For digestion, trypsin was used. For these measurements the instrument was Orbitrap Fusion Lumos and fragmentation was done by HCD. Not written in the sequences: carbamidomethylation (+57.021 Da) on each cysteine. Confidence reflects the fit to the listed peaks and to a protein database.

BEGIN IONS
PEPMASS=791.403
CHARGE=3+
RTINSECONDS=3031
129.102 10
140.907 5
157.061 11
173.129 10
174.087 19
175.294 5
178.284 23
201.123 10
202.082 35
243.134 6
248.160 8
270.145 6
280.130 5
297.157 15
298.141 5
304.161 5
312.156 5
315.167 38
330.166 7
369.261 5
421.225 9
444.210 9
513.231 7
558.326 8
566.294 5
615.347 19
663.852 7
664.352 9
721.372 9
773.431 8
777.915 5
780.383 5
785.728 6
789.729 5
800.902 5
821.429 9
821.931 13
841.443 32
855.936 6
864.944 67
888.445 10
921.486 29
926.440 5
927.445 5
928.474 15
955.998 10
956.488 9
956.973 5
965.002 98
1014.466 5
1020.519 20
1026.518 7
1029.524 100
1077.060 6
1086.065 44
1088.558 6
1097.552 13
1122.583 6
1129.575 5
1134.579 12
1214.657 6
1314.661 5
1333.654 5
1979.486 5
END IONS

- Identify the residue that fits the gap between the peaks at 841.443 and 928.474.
  The residue mass of serine (S) is 87.032, which matches the gap of 87.031.

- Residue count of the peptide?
  Residue count: 22.

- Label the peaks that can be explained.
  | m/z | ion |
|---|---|
| 558.326 | y5+ |
| 615.347 | y6+ |
| 841.443 | y8+ |
| 421.225 | y8++ |
| 928.474 | y9+ |
| 663.852 | y12++ |
| 721.372 | y13++ |
| 777.915 | y14++ |
| 821.429 | y15++ |
| 864.944 | y16++ |
| 921.486 | y17++ |
| 965.002 | y18++ |
| 1029.524 | y19++ |
| 1086.065 | y20++ |
| 1129.575 | y21++ |
| 202.082 | b2+ |
| 315.167 | b3+ |
| 444.210 | b4+ |
| 129.102 | y1-H2O+ |
| 855.936 | y16-H2O++ |
| 955.998 | y18-H2O++ |
| 956.488 | y18-NH3++ |
| 1020.519 | y19-H2O++ |
| 1077.060 | y20-H2O++ |
| 297.157 | b3-H2O+ |
| 298.141 | b3-NH3+ |
| 513.231 | b5-H2O+ |
| 174.087 | a2+ |
| 785.728 | p-NH3+++ |
| 173.129 | internal-SL-CO |
| 201.123 | internal-SL |
| 243.134 | internal-LE |
| 312.156 | internal-SLE-H2O |
| 330.166 | internal-SLE |
| 566.294 | internal-PEGPGK |
| 664.352 | y12++ isotope |
| 821.931 | y15++ isotope |

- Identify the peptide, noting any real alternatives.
  NSLESISSIDRELSPEGPGKEK
Match confidence: 99%
Also possible: nothing close

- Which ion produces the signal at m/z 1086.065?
  For m/z 1086.065, the assignment is y20++: the last 20 residues (LESISSIDRELSPEGPGKEK), charge 2+.

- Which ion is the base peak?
  m/z 1029.524 corresponds to y19++, i.e. the last 19 residues (ESISSIDRELSPEGPGKEK), charge 2+.